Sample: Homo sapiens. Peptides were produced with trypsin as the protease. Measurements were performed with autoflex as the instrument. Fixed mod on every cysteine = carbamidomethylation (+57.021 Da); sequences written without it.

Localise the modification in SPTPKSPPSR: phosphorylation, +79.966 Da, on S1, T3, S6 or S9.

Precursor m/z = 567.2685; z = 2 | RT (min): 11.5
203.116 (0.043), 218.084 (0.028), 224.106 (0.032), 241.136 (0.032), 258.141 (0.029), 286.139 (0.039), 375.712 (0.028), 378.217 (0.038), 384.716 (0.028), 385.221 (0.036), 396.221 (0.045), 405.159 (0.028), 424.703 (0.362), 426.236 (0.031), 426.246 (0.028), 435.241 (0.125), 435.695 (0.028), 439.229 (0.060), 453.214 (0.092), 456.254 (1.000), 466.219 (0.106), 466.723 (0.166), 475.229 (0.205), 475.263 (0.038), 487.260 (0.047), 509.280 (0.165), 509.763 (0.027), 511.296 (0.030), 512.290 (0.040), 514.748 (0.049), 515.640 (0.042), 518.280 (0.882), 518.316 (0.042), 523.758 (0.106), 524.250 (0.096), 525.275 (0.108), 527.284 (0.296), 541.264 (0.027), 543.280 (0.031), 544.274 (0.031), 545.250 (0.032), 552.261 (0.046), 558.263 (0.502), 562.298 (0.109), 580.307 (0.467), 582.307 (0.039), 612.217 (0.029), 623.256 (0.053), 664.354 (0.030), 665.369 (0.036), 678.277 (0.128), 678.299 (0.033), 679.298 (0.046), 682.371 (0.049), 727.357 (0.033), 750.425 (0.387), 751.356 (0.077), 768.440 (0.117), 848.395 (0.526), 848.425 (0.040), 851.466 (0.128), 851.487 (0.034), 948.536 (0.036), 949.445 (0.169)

y7^2 at 424.703, y6 at 751.356 and y7 at 848.395 can be explained by S6 but not by T3. Evidence: y4 at 456.254 and b6 at 678.277. Fits S6. Does not fit S9. S6, not S1, is consistent with y7^2 at 424.703, y8^2 at 475.229 and y7 at 848.395. The site of modification is S6; the peptide is SPTPKS(ph)PPSR.

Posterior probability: 99%
Annotation: y4 at 456.25, y5 at 623.26, y6 at 751.36, y7 at 848.40, y7^2 at 424.70, y8 at 949.45, y8^2 at 475.23, y9^2 at 523.76, b3 at 286.14, b5 at 511.30, b6 at 678.28, y4-NH3 at 439.23, y5-H3PO4 at 525.28, y7-H3PO4 at 750.43, y7-H3PO4^2 at 375.71, y8-H3PO4 at 851.47, y8-H3PO4^2 at 426.24, y8-H2O^2 at 466.22, y8-NH3^2 at 466.72, y9-H3PO4 at 948.54, y9-H2O^2 at 514.75, b6-H3PO4 at 580.31, a3 at 258.14, precursor-H3PO4^2 at 518.28, precursor-H2O^2 at 558.26